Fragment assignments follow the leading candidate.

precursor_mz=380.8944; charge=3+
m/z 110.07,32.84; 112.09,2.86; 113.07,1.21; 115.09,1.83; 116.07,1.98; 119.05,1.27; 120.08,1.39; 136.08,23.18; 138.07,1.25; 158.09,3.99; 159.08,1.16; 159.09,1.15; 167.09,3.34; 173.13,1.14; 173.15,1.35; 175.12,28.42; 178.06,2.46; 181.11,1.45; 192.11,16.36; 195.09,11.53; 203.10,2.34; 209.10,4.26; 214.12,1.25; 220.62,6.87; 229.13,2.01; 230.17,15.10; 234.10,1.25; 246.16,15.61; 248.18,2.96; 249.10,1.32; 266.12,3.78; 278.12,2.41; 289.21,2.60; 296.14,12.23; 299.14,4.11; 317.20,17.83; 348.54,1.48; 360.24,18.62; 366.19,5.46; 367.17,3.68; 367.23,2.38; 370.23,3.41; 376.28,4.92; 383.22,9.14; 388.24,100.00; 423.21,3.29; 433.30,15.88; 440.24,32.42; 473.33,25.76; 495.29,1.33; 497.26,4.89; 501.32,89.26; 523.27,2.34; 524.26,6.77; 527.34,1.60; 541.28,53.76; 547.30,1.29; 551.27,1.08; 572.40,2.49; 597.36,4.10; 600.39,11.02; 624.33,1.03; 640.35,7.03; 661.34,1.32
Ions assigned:
m/z 175.12: y1
m/z 246.16: y2
m/z 383.22: y3
m/z 192.11: y3++
m/z 440.24: y4
m/z 220.62: y4++
m/z 541.28: y5
m/z 640.35: y6
m/z 317.20: b1
m/z 388.24: b2
m/z 501.32: b3
m/z 600.39: b4
m/z 158.09: y1-NH3
m/z 229.13: y2-NH3
m/z 366.19: y3-NH3
m/z 423.21: y4-NH3
m/z 523.27: y5-H2O
m/z 524.26: y5-NH3
m/z 370.23: b2-H2O
m/z 289.21: a1
m/z 360.24: a2
m/z 473.33: a3
m/z 572.40: a4
m/z 159.08: TG internal
m/z 167.09: GH-CO internal
m/z 181.11: HA-CO internal
m/z 195.09: GH internal
m/z 209.10: HA internal
m/z 266.12: GHA internal
m/z 278.12: TGH-H2O internal
m/z 296.14: TGH internal
m/z 367.17: TGHA internal
m/z 110.07: imm H
m/z 112.09: imm R-NH3
m/z 230.17: intact tag
Best candidate: (+229.16)-SALVTGHAR (prob. 99%)
Precursor mass error: -0.0 ppm
Source protein: Leucine-rich PPR motif-containing protein, mitochondrial (LRPPRC, P42704)
Position in protein: 236-244
Protein's organism: Homo sapiens
Measured neutral mass: 1139.661 Da
Termini: one end was not made by the enzyme
Residues the ladder does not order: none

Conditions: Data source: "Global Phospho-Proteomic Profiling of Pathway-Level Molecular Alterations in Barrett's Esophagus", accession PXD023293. Sampled organism(s): Homo sapiens. Sample conditions: material: esophageal biopsy; multiplexed: Barrett's esophagus, paired adjacent normal and non-Barrett's control biopsies. Protease used: trypsin. Instrument | Q Exactive HF-X. Fragments with a clear isotope pattern were recalculated as singly charged ions.